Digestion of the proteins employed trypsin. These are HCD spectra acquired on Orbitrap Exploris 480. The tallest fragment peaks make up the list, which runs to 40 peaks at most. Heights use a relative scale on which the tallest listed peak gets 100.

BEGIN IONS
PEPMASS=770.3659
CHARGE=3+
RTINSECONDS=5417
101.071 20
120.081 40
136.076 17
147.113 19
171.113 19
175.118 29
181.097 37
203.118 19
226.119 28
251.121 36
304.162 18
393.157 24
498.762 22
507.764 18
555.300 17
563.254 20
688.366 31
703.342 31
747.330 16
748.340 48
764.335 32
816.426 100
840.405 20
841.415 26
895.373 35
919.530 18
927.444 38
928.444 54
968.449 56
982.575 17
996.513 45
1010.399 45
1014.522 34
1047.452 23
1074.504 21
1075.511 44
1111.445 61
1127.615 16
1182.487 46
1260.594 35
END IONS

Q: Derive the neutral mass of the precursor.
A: Mass (neutral) 2308.076 Da, computed as (m/z − 1.00728) × 3.

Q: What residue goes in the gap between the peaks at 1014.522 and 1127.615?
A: The residue mass of leucine or isoleucine (L/I) is 113.084, which matches the gap of 113.093.

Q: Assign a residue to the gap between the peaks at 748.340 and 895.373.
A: A difference of 147.033 is observed; it matches methionine (M) with oxidation, residue mass 147.035.

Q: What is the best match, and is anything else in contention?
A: IPSAVGYQPTLATDM(+15.99)GQMQER
ID confidence: 0.95

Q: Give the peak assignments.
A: 175.12 y1, 304.16 y2, 563.25 y4, 748.34 y6, 895.37 y7, 1010.40 y8, 1111.45 y9, 1182.49 y10, 747.33 y13(2+), 688.37 b7, 816.43 b8, 1014.52 b10, 1127.62 b11, 1047.45 y9-CH4SO, 996.51 b10-H2O, 171.11 internal-AV, 226.12 internal-QP, 101.07 imm Q, 136.08 imm Y
Likely co-fragmented peptide: FMNAFSGGTDLSYK/2 at m/z 769.35, with 147.11 y1, 393.16 b3, 840.41 y8, 927.44 y9, 1074.50 y10